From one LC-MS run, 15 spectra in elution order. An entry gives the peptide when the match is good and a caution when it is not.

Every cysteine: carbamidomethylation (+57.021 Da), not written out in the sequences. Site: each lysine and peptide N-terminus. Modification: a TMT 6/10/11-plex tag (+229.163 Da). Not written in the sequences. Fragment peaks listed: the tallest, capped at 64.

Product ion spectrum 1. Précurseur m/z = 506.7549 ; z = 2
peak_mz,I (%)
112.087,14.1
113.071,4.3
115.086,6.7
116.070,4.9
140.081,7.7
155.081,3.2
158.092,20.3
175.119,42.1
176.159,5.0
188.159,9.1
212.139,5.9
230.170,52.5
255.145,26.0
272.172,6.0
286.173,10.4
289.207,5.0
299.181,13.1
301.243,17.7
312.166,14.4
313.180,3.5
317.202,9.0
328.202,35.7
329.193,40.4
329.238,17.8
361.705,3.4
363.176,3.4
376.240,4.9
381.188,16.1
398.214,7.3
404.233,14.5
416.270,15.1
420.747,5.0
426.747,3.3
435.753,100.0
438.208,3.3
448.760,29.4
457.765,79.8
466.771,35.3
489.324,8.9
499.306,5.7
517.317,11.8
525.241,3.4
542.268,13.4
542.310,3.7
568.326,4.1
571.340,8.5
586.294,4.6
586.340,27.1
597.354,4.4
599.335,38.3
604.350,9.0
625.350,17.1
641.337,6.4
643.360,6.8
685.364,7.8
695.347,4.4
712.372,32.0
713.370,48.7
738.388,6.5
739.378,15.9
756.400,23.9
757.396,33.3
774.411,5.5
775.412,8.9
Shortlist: {"VSTS[+79.9663]GPR": 0.98}
Assignments:
457.77  prec-98^2
230.17  intact tag
175.12  y1
329.19  y3
586.34  b4-98
255.15  y2-17
158.09  y1-17
329.24  b1
301.24  a1
416.27  b2
312.17  y3-17
112.09  immonium R-17
517.32  b3
489.32  a3
398.21  y4-98
643.36  b5-98
272.17  y2
499.31  b3-18
586.29  y6-98

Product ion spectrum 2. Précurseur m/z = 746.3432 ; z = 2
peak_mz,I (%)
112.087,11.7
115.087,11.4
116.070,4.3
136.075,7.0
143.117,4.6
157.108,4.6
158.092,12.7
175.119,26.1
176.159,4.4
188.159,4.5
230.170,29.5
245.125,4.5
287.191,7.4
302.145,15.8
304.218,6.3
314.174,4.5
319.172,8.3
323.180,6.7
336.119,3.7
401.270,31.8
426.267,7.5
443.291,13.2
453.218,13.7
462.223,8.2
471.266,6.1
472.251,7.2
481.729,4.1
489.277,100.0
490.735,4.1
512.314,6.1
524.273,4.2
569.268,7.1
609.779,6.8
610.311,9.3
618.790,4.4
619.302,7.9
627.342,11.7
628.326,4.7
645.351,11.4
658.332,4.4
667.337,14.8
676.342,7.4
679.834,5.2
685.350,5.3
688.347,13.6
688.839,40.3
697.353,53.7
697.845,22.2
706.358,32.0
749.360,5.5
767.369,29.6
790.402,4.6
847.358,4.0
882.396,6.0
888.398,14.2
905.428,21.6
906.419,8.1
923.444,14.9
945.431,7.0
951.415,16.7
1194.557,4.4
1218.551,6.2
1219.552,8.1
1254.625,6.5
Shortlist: {"GRS[+79.9663]DYDGIGSR": 0.99}
Assignments:
489.28  y5
697.35  prec-98^2
767.37  y7
230.17  intact tag
175.12  y1
905.43  b6-98
951.42  y9-98
302.15  y3-17
453.22  b6-98^2
443.29  b2
158.09  y1-17
112.09  immonium R-17
627.34  b4-98
319.17  y3
426.27  b2-17
287.19  b1
472.25  y5-17
136.08  immonium Y
512.31  b3-98
471.27  y5-18
882.40  y8
749.36  y7-18
790.40  b5-98
157.11  y1-18
245.13  y2-17
481.73  b7-98^2
336.12  YDG internal

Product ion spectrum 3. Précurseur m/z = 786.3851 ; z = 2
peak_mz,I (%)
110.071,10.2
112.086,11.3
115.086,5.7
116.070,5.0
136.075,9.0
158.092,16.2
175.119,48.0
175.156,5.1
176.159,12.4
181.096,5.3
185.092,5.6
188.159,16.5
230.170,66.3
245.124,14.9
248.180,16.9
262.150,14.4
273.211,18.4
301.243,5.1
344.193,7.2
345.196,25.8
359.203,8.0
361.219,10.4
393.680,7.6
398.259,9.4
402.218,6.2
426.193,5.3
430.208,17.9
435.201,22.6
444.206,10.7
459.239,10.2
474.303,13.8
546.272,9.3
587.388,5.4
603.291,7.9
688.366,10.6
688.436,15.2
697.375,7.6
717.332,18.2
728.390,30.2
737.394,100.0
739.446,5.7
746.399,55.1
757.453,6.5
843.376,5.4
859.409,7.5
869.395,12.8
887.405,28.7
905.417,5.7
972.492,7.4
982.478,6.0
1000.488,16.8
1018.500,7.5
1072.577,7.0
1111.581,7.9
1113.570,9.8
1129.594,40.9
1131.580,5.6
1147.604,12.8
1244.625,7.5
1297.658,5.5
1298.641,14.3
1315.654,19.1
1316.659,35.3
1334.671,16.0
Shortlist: {"DGGSGNS[+79.9663]TIIVSR": 0.95, "DGGSGNST[+79.9663]IIVSR": 0.05}
The doubt is over which residue is modified.
Assignments, assuming the first:
737.39  prec-98^2
230.17  intact tag
175.12  y1
1129.59  y12-98
887.41  b8-98
345.20  b1
717.33  b6
1000.49  b9-98
158.09  y1-17
688.44  y6
245.12  y2-17
262.15  y2
474.30  y4
112.09  immonium R-17
361.22  y3
459.24  b3
1113.57  b10-98
546.27  b4
603.29  b5
344.19  y3-17
1072.58  y11-98
757.45  y7-98
402.22  b2
587.39  y5

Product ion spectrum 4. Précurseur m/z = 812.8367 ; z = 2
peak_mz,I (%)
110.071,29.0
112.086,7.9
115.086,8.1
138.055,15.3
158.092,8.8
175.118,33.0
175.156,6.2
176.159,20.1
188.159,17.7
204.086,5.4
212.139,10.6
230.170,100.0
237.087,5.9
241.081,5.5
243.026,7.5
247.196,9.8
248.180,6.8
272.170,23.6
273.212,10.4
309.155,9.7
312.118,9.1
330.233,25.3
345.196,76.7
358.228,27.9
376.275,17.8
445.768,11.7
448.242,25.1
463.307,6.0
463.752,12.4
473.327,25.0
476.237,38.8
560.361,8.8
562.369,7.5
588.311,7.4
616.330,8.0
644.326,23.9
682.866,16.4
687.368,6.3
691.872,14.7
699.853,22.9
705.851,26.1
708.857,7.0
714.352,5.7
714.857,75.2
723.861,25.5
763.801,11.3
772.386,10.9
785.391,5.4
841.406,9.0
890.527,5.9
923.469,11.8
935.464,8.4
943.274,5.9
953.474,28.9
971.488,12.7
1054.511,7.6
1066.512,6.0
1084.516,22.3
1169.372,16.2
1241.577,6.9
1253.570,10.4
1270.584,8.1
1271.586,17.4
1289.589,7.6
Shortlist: {"DMPAAGS[+79.9663]LGSSS[+79.9663]R": 0.35, "DMPAAGS[+79.9663]LGS[+79.9663]SSR": 0.35, "DMPAAGS[+79.9663]LGSS[+79.9663]SR": 0.25}
The doubt is over which residue is modified.
Assignments, assuming the first:
230.17  intact tag
345.20  b1
476.24  b2
175.12  y1
448.24  a2
644.33  b4
772.39  b6
841.41  b7-98
158.09  y1-17
616.33  a4
112.09  immonium R-17
588.31  y6-98

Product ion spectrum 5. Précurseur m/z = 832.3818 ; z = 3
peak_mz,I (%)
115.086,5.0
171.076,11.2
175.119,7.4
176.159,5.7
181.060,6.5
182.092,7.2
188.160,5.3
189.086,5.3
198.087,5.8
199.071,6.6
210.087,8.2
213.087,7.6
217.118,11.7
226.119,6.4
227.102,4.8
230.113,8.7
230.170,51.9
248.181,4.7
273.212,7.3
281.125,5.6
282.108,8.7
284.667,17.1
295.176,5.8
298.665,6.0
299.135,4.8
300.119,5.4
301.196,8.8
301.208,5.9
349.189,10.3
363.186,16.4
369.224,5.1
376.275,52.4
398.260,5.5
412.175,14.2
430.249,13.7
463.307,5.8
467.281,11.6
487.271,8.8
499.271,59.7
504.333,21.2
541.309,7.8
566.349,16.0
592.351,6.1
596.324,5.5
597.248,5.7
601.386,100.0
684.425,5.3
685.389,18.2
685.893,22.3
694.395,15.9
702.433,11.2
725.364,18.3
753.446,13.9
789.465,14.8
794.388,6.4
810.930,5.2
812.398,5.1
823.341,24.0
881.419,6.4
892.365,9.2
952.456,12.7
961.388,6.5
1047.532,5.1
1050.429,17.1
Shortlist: {"AES[+79.9663]PESS[+79.9663]AIESTQSTPQK": 0.70, "AES[+79.9663]PESSAIES[+79.9663]TQSTPQK": 0.10, "AES[+79.9663]PES[+79.9663]SAIESTQSTPQK": 0.10, "AES[+79.9663]PESSAIEST[+79.9663]QSTPQK": 0.05}
The doubt is over which residue is modified.
Assignments, assuming the first:
601.39  y3
499.27  b3-98
376.28  y1
230.17  intact tag
823.34  b5
504.33  y2
725.36  b5-98
1050.43  b8-98
789.47  y5
430.25  b2
171.08  ST-18 internal
702.43  y4
892.37  b6-18
301.20  y3^2
230.11  TQ internal
273.21  a1
226.12  PQ internal
301.21  b1
597.25  b3
596.32  b4-98
684.43  y4-18
189.09  ST internal
812.40  b6-98
227.10  PE internal

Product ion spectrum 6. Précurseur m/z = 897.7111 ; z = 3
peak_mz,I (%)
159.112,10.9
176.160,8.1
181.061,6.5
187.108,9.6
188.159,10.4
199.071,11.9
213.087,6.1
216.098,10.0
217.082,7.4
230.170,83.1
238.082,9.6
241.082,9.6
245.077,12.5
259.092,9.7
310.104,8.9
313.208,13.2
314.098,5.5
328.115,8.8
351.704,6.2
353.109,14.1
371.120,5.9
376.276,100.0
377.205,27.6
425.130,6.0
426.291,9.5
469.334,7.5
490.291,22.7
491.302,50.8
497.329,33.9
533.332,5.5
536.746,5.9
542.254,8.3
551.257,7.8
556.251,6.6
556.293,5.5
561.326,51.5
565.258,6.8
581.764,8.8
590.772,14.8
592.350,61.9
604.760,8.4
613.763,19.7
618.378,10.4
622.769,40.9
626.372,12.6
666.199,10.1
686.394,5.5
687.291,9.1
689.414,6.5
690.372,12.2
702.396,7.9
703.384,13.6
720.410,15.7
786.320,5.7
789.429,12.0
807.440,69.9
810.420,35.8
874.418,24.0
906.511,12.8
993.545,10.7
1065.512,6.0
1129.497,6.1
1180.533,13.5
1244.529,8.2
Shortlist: {"M[+15.9949]LAES[+79.9663]DES[+79.9663]GDEESVSQTDK": 0.85, "something unlisted": 0.15}
Assignments:
376.28  y1
230.17  intact tag
807.44  y5
592.35  y3
561.33  b3
491.30  y2
497.33  b3-64
377.21  b1
874.42  b6-98
490.29  b2
720.41  y4
703.38  y4-17
906.51  y6
626.37  b4-64
245.08  DE internal
690.37  b4
789.43  y5-18
199.07  ES-18 internal
159.11  SV-28 internal
993.55  y7
216.10  SQ internal
259.09  EE internal
187.11  SV internal
241.08  EE-18 internal
426.29  b2-64
702.40  y4-18
217.08  ES internal
351.70  y4-18^2
533.33  a3

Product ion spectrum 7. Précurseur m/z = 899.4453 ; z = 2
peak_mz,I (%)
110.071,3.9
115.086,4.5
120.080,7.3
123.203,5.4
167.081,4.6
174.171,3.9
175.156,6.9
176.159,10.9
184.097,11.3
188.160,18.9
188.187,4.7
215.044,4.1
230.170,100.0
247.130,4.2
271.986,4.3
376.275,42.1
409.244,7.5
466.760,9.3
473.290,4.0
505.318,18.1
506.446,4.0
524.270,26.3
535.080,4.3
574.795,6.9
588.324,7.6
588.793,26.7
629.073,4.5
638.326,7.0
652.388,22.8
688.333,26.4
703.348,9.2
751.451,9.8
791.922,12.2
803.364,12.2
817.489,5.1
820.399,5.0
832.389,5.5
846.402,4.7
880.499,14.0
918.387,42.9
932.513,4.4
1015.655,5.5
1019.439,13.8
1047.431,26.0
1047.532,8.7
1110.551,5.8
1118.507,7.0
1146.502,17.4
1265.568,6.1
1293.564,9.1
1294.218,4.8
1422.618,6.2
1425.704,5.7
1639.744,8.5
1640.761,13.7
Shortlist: {"SRY[+79.9663]SDLDFEK": 0.98}
Assignments:
230.17  intact tag
918.39  b5
376.28  y1
688.33  a3
652.39  y3
505.32  y2
1146.50  b7
880.50  y5
803.36  b4
1293.56  b8
120.08  immonium F
1118.51  a7
1422.62  b9
1265.57  a8

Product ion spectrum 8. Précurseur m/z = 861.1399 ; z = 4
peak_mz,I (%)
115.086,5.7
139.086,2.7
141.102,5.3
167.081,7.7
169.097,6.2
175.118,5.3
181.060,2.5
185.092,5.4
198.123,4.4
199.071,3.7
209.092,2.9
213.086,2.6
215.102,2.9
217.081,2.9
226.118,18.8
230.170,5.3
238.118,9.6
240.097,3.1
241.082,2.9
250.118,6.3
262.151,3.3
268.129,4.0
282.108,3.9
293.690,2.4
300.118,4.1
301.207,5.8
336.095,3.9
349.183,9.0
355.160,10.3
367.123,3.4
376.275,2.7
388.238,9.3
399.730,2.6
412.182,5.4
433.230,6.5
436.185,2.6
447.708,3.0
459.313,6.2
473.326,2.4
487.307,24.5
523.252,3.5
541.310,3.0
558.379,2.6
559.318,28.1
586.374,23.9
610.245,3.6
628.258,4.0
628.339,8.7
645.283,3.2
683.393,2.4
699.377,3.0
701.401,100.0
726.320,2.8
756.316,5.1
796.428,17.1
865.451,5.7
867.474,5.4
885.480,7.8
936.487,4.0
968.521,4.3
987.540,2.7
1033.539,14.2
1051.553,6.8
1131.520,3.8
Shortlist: {"ASVVDPSTESS[+79.9663]PAPQEGSEQPASPAS[+79.9663]PLSSR": 0.40, "ASVVDPST[+79.9663]ESSPAPQEGSEQPASPAS[+79.9663]PLSSR": 0.15, "ASVVDPSTES[+79.9663]SPAPQEGSEQPASPAS[+79.9663]PLSSR": 0.10, "ASVVDPSTESSPAPQEGS[+79.9663]EQPASPAS[+79.9663]PLSSR": 0.10, "something unlisted": 0.25}
The doubt is over which residue is modified.
Assignments, assuming the first:
701.40  b5
559.32  y5
487.31  b3
586.37  b4
226.12  PQ internal
796.43  y8-98
355.16  PQE internal
388.24  b2
349.18  y3
628.34  y6-98
885.48  b7
167.08  PS-18 internal
1051.55  y11-98
169.10  PA internal
459.31  a3
301.21  b1
185.09  PS internal
867.47  b7-18
412.18  PQEG internal
141.10  PA-28 internal
175.12  y1
230.17  intact tag
198.12  PQ-28 internal
968.52  b8-18
300.12  DPS internal
628.26  PQEGSE internal
282.11  DPS-18 internal
336.10  S[+79.9663]PA internal
1131.52  y11-18
199.07  ES-18 internal
523.25  PAPQE internal
262.15  y2
447.71  y8^2
541.31  y5-18
699.38  y7-98
217.08  ES internal
215.10  VD internal
726.32  y6
213.09  DP internal
558.38  a4
683.39  b5-18

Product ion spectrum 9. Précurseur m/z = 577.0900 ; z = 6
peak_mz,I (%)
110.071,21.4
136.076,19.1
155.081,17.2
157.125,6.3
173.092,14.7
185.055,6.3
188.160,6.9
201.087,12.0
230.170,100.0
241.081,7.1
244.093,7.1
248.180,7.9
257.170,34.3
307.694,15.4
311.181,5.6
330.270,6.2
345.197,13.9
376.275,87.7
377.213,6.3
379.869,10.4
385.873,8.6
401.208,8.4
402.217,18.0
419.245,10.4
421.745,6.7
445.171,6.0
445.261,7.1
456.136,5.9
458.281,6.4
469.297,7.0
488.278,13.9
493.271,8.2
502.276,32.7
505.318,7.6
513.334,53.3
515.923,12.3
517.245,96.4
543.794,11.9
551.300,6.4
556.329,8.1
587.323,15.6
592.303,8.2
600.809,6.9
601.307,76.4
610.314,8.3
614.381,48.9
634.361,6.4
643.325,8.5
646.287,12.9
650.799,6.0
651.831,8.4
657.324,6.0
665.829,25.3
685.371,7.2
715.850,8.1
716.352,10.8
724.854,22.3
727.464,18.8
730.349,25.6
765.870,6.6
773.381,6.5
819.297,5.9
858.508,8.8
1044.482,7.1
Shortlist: {"DGDEKT[+79.9663]DEEAEGPYS[+79.9663]DNEMLTHK": 0.99}
Assignments:
230.17  intact tag
517.25  b3
376.28  y1
601.31  b7-98^2
513.33  y2
614.38  y3
257.17  y2^2
502.28  b5^2
730.35  b9-98^2
665.83  b8-98^2
724.85  y10-98^2
110.07  immonium H
136.08  immonium Y
727.46  y4
402.22  b2
155.08  GP internal
307.69  y3^2
173.09  EA-28 internal
345.20  b1
646.29  b4
201.09  EA internal
543.79  b6-98^2
858.51  y5
643.33  y9-98^2
493.27  b5-18^2
244.09  NE internal
765.87  b10-98^2
773.38  y11-98^2
551.30  y7^2

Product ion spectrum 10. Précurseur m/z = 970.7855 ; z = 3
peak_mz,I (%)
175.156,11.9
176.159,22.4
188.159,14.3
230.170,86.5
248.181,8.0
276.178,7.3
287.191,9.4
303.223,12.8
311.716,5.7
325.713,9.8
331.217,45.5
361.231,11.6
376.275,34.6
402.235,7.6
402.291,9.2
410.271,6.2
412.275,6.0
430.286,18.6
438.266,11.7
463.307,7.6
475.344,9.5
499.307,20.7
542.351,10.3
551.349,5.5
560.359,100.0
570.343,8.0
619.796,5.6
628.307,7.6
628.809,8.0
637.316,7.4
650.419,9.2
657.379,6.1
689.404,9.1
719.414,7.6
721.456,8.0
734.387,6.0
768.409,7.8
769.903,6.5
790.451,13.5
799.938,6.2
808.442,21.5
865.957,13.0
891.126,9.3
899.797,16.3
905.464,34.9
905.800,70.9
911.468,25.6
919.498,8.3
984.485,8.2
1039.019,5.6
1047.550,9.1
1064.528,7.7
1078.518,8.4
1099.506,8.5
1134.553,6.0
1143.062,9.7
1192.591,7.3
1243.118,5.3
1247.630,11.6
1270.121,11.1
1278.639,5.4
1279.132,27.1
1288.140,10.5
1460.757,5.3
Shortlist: {"TVS[+79.9663]ASES[+79.9663]EDRLVAEQETEPSK": 0.80, "TVSAS[+79.9663]ES[+79.9663]EDRLVAEQETEPSK": 0.10, "TVS[+79.9663]AS[+79.9663]ESEDRLVAEQETEPSK": 0.10}
The doubt is over which residue is modified.
Assignments, assuming the first:
560.36  y3
230.17  intact tag
331.22  b1
376.28  y1
808.44  y12^2
499.31  b3-98
430.29  b2
790.45  y5
865.96  y13^2
303.22  a1
1247.63  y9
542.35  y3-18
402.29  a2
689.40  y4
1047.55  y7
919.50  y6
570.34  b4-98
463.31  y2
799.94  y12-17^2
657.38  b5-98
412.28  b2-18

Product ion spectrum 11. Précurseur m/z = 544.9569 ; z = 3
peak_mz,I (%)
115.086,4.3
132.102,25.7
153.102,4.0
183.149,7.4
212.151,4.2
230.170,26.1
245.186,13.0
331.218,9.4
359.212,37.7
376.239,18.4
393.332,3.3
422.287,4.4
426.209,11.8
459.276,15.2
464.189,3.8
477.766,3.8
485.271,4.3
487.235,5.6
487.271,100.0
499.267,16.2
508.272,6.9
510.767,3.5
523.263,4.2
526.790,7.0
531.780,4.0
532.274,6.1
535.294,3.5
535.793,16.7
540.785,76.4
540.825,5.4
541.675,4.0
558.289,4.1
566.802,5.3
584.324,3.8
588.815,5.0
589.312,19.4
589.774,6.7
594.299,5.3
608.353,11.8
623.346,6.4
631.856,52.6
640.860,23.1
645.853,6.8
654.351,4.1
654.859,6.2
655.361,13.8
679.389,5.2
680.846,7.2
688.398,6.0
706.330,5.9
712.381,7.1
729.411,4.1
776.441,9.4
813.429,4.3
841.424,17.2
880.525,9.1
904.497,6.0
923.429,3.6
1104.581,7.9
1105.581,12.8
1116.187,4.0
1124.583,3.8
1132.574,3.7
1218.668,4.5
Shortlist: {"EQPAGERT[+79.9663]PLLL": 0.99}
Assignments:
487.27  b2
540.79  b8-98^2
359.21  b1
230.17  intact tag
132.10  y1
589.31  b9-98^2
841.42  b6
499.27  b7^2
459.28  a2
655.36  b4
245.19  y2
331.22  a1
880.53  y8-98
712.38  b5
645.85  b10-98^2
589.77  b8^2
813.43  a6
584.32  b3

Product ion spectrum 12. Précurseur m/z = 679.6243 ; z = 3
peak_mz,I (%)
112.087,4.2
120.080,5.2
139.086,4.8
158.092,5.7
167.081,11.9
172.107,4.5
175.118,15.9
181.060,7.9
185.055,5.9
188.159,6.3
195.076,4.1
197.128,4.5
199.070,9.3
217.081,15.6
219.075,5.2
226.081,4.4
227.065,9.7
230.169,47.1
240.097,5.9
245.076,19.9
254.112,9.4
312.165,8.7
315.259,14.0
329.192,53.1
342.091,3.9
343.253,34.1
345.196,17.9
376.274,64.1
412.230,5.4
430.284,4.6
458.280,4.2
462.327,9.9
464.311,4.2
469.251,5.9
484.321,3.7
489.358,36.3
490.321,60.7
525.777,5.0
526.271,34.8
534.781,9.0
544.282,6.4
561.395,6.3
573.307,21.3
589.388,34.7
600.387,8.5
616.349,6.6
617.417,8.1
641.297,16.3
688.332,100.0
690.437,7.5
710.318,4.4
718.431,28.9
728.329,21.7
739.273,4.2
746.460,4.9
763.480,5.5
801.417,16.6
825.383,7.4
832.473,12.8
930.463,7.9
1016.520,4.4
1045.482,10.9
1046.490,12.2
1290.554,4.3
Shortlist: {"LFVENDS[+79.9663]PSDGGT[+79.9663]PGR": 0.99}
Assignments:
490.32  b2
329.19  y3
230.17  intact tag
526.27  y6-98
589.39  b3
343.25  b1
718.43  b4
728.33  y8-98
641.30  y7-98
175.12  y1
315.26  a1
832.47  b5
462.33  a2
312.17  y3-17
690.44  a4
825.38  y9-98
561.40  a3
469.25  y5-98
158.09  y1-17
412.23  y4-98
120.08  immonium F
1016.52  b7-98
739.27  y7
112.09  immonium R-17

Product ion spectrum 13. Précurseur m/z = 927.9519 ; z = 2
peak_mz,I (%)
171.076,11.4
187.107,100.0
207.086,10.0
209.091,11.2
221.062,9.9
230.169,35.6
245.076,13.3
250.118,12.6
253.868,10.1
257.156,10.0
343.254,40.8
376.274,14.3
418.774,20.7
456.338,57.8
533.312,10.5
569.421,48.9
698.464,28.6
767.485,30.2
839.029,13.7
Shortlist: {"LIIES[+79.9663]PSNTSSTEPA": 0.75, "something unlisted": 0.25}
Assignments:
187.11  y2
456.34  b2
569.42  b3
343.25  b1
230.17  intact tag
767.49  b5-98
698.46  b4

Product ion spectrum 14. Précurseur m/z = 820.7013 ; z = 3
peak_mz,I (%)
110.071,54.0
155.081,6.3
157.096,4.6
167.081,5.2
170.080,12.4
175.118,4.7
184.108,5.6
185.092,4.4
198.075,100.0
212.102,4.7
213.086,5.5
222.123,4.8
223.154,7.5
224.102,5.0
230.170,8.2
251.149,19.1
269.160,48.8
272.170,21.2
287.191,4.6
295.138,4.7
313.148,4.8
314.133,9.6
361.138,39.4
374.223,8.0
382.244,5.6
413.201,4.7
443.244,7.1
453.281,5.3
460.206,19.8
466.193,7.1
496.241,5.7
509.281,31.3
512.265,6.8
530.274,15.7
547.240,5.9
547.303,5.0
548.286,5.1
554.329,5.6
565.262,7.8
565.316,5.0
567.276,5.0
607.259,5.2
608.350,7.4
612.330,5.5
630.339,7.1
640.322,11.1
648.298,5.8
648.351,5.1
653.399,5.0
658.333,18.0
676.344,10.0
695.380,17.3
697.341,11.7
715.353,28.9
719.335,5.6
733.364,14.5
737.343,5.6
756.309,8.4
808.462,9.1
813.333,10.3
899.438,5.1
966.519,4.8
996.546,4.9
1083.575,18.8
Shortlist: {"GSSSQGPS[+79.9663]QTST[+79.9663]PTDVTAIHL": 0.30, "GSSSQGPSQT[+79.9663]ST[+79.9663]PTDVTAIHL": 0.20, "GSSSQGPSQTS[+79.9663]T[+79.9663]PTDVTAIHL": 0.15, "GSSSQGPS[+79.9663]QTS[+79.9663]TPTDVTAIHL": 0.10, "something unlisted": 0.25}
The doubt is over which residue is modified.
Assignments, assuming the first:
110.07  immonium H
269.16  y2
715.35  b6-18
251.15  y2-18
658.33  b5-18
530.27  b4-18
733.36  b6
676.34  b5
314.13  PTD internal
230.17  intact tag
374.22  b2
565.26  y10-18^2
443.24  b3-18
382.24  y3
554.33  y5
453.28  y4
648.35  a5
899.44  b8-98
548.29  b4
653.40  y6
966.52  y9
413.20  PTDV internal
287.19  b1

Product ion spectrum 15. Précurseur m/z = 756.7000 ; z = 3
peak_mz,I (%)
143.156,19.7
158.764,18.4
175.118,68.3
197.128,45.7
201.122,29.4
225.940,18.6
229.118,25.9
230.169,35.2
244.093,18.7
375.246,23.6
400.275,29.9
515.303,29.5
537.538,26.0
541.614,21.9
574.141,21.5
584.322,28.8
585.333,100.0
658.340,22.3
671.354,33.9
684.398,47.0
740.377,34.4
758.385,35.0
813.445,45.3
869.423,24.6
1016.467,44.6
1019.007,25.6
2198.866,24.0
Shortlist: {"AVDS[+79.9663]SSEEIEVEVPVVDR": 0.55, "AVDSSS[+79.9663]EEIEVEVPVVDR": 0.20, "AVDSS[+79.9663]SEEIEVEVPVVDR": 0.20}
The doubt is over which residue is modified.
Assignments, assuming the first:
585.33  y5
175.12  y1
684.40  y6
197.13  VP internal
813.45  y7
1016.47  b8-98
230.17  intact tag
758.39  b6-98
671.35  b5-98
400.28  b2
515.30  b3
201.12  EV-28 internal
584.32  b4-98
229.12  EV internal

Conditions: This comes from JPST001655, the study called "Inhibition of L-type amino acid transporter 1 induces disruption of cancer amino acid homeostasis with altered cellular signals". Sampled organism(s): Homo sapiens. Tryptic phosphopeptides enriched by Fe(III)-IMAC, TMT 10-plex labeled, mixed, high pH C18 fractionated; nano LC-MS/MS on Q Exactive, MS2-based TMT quantitation. Peptides were produced with trypsin as the protease. For these measurements the instrument was Q Exactive.